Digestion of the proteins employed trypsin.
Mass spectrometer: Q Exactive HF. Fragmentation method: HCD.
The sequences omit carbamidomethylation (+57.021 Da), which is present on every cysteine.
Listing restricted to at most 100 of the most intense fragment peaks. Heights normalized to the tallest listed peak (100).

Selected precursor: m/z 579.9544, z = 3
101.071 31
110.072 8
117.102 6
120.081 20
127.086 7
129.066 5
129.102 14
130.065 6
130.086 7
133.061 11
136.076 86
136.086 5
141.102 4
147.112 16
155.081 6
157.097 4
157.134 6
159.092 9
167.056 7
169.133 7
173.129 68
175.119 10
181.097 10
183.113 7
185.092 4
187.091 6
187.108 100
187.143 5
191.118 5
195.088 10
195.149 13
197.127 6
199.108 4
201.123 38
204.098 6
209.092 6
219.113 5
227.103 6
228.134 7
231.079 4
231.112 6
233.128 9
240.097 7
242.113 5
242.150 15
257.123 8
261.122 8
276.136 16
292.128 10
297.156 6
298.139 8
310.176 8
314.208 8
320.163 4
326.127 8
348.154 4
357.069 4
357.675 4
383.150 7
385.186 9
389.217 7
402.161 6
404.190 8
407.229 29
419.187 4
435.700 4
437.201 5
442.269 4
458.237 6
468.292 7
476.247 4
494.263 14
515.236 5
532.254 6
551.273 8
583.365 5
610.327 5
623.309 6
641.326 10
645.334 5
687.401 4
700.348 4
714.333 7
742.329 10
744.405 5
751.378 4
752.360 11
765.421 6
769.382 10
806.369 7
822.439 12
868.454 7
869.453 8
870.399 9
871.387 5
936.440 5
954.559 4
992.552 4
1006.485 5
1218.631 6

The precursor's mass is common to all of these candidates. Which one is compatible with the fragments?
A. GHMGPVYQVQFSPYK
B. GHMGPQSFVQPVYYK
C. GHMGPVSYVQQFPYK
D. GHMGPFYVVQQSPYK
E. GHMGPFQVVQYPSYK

A = GHMGPVYQVQFSPYK. How many b and y ions does each candidate match? 13 for A, 6 for B, 6 for C, 7 for D and 7 for E.

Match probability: 0.99
What each peak is: 136.08 imm. Y, 101.07 imm. Q, 407.23 y3, 120.08 imm. F, 147.11 y1, 494.26 y4, 129.10 y1-H2O, 752.36 y6-NH3, 769.38 y6, 641.33 y5, 742.33 b7, 195.09 b2, 870.40 b8, 310.18 y2, 110.07 imm. H, 326.13 b3, 389.22 y3-H2O, 130.09 y1-NH3, 383.15 b4, 868.45 y7, 714.33 a7, 623.31 y5-H2O, 348.15 internal-SPY, 476.25 y4-H2O, 435.70 b8++, 751.38 y6-H2O